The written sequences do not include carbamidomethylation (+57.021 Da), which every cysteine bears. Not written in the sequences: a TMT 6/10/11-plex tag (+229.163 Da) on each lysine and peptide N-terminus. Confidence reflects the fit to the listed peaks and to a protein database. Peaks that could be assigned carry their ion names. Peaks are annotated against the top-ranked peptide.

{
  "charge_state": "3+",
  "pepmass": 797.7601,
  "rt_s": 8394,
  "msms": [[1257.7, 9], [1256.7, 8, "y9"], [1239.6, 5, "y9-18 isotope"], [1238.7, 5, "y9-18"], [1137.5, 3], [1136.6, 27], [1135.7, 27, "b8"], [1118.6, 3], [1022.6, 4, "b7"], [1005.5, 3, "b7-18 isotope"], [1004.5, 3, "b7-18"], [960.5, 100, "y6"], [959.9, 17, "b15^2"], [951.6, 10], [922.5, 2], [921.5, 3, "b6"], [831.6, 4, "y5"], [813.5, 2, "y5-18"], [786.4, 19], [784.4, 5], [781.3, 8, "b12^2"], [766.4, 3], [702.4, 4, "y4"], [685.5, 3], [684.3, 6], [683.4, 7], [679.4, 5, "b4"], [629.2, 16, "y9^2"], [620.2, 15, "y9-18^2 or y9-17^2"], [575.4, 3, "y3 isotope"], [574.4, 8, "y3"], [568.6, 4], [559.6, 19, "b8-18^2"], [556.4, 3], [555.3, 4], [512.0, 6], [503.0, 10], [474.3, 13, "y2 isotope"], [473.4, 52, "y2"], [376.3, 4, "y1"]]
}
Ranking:
1. AACFLETLPAQEEQTPK: 99%
Modifications: only the fixed ones
Elemental formula: C100[13C]8H173N23[15N]2O33S
Source protein: Chromatin assembly factor 1 subunit A (CHAF1A, Q13111)
Protein's organism: Homo sapiens
Observed mass: 2390.258 Da
Residues the ladder does not order: A1-F4, L5-E6, P9-Q11

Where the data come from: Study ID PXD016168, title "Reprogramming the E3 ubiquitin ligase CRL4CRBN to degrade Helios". The analysed material came from Homo sapiens. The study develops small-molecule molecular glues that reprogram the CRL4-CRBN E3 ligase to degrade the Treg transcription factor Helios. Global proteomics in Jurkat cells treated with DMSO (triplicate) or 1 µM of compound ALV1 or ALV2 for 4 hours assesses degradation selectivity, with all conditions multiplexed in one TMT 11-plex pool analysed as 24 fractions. Conditions of this sample: run type: fraction series; strain: Jurkat; material: cells; health: T-cell acute lymphoblastic leukemia cell line; time: 4 hours; tmt channels: vehicle (DMSO) x3, ALV1 1 µM, ALV2 1 µM; fraction: 8. For digestion, trypsin was used. Run on Orbitrap Fusion Lumos, fragmented with CID. Expect fragment mass errors of up to 0.5 m/z.